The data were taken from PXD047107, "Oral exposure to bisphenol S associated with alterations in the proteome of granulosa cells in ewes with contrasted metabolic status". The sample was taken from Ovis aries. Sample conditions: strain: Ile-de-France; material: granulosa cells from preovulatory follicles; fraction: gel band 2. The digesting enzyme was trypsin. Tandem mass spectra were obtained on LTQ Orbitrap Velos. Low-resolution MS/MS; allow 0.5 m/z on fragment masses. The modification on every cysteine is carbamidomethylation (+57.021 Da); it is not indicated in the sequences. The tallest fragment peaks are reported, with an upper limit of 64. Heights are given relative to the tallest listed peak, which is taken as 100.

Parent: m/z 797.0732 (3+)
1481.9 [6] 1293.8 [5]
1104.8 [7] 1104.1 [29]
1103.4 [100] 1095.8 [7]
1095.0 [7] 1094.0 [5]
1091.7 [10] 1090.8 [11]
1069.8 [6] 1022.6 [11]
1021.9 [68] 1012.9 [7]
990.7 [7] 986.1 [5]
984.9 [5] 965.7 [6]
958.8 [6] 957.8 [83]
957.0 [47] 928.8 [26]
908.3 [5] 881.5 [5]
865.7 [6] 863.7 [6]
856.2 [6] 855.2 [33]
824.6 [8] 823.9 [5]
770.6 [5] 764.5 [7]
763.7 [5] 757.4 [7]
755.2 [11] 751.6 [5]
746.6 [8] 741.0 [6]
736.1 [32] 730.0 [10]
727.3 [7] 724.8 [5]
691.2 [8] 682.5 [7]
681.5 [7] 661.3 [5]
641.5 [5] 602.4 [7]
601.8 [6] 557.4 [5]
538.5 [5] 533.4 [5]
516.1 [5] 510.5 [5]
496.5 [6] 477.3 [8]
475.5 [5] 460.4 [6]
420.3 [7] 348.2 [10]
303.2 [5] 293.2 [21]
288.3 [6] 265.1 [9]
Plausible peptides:
1. AIYEGFTVQNEANKYQLSVSK | very strong
PTMs: none
Theoretical neutral mass: 2388.1961 Da
Mass error: +0.7 ppm
Matched intensity: 49%
Cleavages seen: 11 of 20
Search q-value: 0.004
Measured neutral mass: 2388.198 Da
Termini: one end was not made by the enzyme
Peak annotations: 348.2 -> b3 | 420.3 -> y4 | 477.3 -> b4 | 533.4 -> y5 | 661.3 -> y6 | 691.2 -> y12++ | 730.0 -> y19-H2O+++ | 736.1 -> y19+++ | 755.2 -> y13++ | 764.5 -> b7-H2O | 824.6 -> y7 | 855.2 -> y15++ | 881.5 -> b8 | 928.8 -> y16++ | 957.0 -> y17++ | 1021.9 -> y18++ | 1103.4 -> y19++